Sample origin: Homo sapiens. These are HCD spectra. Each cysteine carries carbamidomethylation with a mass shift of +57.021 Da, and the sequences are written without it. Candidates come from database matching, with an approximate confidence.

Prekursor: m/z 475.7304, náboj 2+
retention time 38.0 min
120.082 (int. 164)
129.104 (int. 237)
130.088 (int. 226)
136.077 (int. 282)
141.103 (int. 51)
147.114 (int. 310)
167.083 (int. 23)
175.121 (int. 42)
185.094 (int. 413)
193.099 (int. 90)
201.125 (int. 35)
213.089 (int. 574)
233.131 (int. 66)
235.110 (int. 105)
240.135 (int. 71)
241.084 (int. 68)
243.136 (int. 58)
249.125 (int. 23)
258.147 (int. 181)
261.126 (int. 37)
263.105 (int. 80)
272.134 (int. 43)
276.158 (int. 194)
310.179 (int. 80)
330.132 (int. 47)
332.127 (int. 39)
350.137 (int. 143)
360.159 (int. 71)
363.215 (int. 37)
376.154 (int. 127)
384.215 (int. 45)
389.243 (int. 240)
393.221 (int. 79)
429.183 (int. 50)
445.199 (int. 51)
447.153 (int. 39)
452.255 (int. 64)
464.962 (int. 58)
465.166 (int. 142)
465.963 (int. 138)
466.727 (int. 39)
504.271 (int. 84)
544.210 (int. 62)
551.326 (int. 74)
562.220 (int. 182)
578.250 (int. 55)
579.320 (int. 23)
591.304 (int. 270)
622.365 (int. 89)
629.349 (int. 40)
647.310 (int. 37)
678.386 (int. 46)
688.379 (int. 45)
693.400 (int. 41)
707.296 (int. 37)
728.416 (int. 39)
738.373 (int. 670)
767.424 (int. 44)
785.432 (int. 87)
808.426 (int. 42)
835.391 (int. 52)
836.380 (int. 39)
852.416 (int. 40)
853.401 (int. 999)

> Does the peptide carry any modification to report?
Yes. To report: deamidation on N5.

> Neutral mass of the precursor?
The value is 949.446 Da, the product of (m/z − 1.00728) and 2.

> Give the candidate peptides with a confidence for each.
PDFSN(deam)LEK
Probability correct: 99%
Runners-up: none close

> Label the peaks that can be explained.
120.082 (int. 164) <immonium F>
129.104 (int. 237) <y1-H2O>
130.088 (int. 226) <y1-NH3>
136.077 (int. 282) <?>
141.103 (int. 51) <?>
147.114 (int. 310) <y1>
167.083 (int. 23) <?>
175.121 (int. 42) <?>
185.094 (int. 413) <a2>
193.099 (int. 90) <?>
201.125 (int. 35) <?>
213.089 (int. 574) <b2>
233.131 (int. 66) <?>
235.110 (int. 105) <int(FS)>
240.135 (int. 71) <?>
241.084 (int. 68) <?>
243.136 (int. 58) <int(LE)>
249.125 (int. 23) <?>
258.147 (int. 181) <y2-H2O>
261.126 (int. 37) <?>
263.105 (int. 80) <int(DF)>
272.134 (int. 43) <?>
276.158 (int. 194) <y2>
310.179 (int. 80) <?>
330.132 (int. 47) <?>
332.127 (int. 39) <int(DFS-H2O)>
350.137 (int. 143) <int(DFS)>
360.159 (int. 71) <b3>
363.215 (int. 37) <?>
376.154 (int. 127) <?>
384.215 (int. 45) <?>
389.243 (int. 240) <y3>
393.221 (int. 79) <?>
429.183 (int. 50) <b4-H2O>
445.199 (int. 51) <int(SN(deam)LE)>
447.153 (int. 39) <?>
452.255 (int. 64) <?>
464.962 (int. 58) <?>
465.166 (int. 142) <int(DFSN(deam))>
465.963 (int. 138) <?>
466.727 (int. 39) <parent-H2O++>
504.271 (int. 84) <y4>
544.210 (int. 62) <b5-H2O>
551.326 (int. 74) <?>
562.220 (int. 182) <b5>
578.250 (int. 55) <?>
579.320 (int. 23) <?>
591.304 (int. 270) <y5>
622.365 (int. 89) <?>
629.349 (int. 40) <?>
647.310 (int. 37) <?>
678.386 (int. 46) <?>
688.379 (int. 45) <?>
693.400 (int. 41) <?>
707.296 (int. 37) <?>
728.416 (int. 39) <?>
738.373 (int. 670) <y6>
767.424 (int. 44) <?>
785.432 (int. 87) <?>
808.426 (int. 42) <?>
835.391 (int. 52) <y7-H2O>
836.380 (int. 39) <y7-NH3>
852.416 (int. 40) <?>
853.401 (int. 999) <y7>

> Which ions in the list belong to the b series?
b2, b3 and b5.

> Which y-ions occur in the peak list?
y1, y2, y3, y4, y5, y6 and y7.

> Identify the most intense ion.
Ion y7 is the peak at m/z 853.401: the last 7 residues (DFSNLEK), charge 1+.

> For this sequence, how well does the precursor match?
A theoretical m/z of 475.7269 puts the error at +7.3 ppm.